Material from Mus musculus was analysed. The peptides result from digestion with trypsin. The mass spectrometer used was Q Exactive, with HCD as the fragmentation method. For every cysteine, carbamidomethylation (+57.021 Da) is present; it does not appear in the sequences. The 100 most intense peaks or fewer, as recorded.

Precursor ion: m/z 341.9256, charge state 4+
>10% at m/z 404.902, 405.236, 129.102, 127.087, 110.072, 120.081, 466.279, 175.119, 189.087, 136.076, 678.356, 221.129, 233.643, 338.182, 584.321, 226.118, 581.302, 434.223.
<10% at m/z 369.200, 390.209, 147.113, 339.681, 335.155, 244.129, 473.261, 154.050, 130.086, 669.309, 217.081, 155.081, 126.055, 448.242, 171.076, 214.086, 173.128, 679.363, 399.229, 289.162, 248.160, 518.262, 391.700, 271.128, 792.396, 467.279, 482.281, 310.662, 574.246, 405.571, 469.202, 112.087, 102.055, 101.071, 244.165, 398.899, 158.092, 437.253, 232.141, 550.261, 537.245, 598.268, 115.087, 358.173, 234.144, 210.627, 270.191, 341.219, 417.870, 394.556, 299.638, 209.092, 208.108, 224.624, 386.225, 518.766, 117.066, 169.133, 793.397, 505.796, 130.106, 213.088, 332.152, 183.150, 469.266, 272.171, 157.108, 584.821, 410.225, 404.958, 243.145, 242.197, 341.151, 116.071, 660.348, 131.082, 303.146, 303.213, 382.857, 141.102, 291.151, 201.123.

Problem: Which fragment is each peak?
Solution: immonium E 102.055; immonium R-17 112.087; y1-18 129.102; y1-17 130.086; y1-18 isotope 130.106; immonium Y 136.076; y1 147.113; a2 173.128; b2 201.123; y3^2 233.643; y3^2 isotope 234.144; y4^2 291.151; y2 303.213; y5^2 339.681; y10^3 417.870; y3 466.279; y3 isotope 467.279; y8^2 518.262; y8^2 isotope 518.766; y4 581.302; y5-18 660.348; y5 678.356; y5 isotope 679.363; y6 792.396; y6 isotope 793.397

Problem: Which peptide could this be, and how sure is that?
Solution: ISEDKNPDYRK
How sure: high
Other contenders: none

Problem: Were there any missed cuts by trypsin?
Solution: Yes, 2; the enzyme did not cut after K5 and R10.